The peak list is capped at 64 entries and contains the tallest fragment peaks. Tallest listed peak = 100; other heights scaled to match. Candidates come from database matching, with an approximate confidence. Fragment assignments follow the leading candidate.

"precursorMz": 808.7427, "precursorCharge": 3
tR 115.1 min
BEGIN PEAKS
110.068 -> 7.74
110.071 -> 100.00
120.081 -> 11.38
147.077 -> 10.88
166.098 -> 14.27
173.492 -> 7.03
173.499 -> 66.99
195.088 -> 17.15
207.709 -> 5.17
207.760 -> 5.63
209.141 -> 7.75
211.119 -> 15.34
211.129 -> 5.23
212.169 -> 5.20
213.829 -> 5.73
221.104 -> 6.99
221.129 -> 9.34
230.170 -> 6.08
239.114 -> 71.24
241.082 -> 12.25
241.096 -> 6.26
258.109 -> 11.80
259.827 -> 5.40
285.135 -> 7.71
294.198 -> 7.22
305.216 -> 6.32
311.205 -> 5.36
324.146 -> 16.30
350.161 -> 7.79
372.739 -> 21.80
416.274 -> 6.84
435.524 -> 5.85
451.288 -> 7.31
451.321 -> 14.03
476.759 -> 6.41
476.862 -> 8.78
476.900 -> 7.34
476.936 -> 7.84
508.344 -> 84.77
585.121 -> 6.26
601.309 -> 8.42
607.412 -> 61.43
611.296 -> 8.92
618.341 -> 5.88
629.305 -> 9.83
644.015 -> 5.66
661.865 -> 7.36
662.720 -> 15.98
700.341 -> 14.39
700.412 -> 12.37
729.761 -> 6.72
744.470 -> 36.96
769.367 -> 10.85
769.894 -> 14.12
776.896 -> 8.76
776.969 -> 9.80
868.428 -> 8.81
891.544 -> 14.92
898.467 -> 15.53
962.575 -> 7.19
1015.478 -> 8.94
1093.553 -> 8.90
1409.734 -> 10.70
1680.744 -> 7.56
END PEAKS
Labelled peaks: 451.321 y1, 508.344 y2, 607.412 y3, 744.470 y4, 372.739 y4^2+, 891.544 y5, 962.575 y6, 618.341 y9^2+, 661.865 y10^2+, 1409.734 y11, 769.894 y12^2+, 898.467 y15^2+, 1093.553 y19^2+, 239.114 b2, 629.305 b6, 700.341 b7, 1015.478 b10, 1680.744 b17, 221.104 b2-H2O, 611.296 b6-H2O, 769.367 b8-H2O, 868.428 b9-H2O, 211.119 a2, 601.309 a6, 258.109 internal GEA, 285.135 internal FH, 110.071 Imm-H, 120.081 Imm-F, 305.216 whole tag
Peptide matches: {"HTFSGVASVESSSGEAFHVGK(+304.21)": "99%"}
Modifications: a TMTpro tag on K21
Chemical formula: C100[13C]7H163N27[15N]2O35
Mass error: +0.9 ppm
Share of listed intensity explained: 64%
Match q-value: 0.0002
Source protein: Alpha-2-HS-glycoprotein (AHSG, P12763)
Taxon: Bos taurus
Order taken from the database: H1-T2, F3-V6, S8-V9, S13-E15

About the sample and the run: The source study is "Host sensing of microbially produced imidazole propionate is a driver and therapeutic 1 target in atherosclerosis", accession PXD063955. Organism(s): Mus musculus. The proteins were cleaved with trypsin. Data were collected with HCD fragmentation on Orbitrap Fusion.